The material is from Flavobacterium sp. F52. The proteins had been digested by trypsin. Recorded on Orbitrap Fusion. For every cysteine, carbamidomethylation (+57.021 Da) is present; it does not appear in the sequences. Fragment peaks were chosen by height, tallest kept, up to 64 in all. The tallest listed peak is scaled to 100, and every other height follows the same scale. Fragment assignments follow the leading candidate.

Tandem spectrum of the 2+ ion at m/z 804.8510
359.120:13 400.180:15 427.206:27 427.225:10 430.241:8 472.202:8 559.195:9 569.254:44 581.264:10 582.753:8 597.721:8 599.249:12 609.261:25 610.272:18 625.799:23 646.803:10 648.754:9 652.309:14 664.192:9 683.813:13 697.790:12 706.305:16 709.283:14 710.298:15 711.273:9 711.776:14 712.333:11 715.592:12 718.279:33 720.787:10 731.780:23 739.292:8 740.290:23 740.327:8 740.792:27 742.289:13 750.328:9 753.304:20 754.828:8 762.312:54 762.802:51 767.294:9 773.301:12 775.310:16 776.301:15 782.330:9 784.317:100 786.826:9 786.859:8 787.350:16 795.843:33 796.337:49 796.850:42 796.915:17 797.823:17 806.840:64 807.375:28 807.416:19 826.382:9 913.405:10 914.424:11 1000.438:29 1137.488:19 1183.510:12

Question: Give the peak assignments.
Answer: 427.206 is y3 +HDR; 599.249 is y5 +GD; 712.333 is y6 +I; 826.382 is y7 +N; 913.405 is y8 +S; 1000.438 is y9 +S; 1137.488 is y10 +H; 569.254 is y10++; 625.799 is y11++ +I; 359.120 is b3 +NED; 472.202 is b4 +I; 609.261 is b5 +H; 582.753 is b11-H2O++; 709.283 is b13-NH3++; 581.264 is a5; 795.843 is p-H2O++; 796.337 is p-NH3++; 400.180 is NIGD internal

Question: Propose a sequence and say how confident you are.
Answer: NEDIHSSNIGDHDR
Confidence: very strong

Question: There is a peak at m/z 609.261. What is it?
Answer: The peak at m/z 609.261 belongs to b5, i.e. the first 5 residues (NEDIH), charge 1+.

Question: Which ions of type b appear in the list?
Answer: b3, b4 and b5.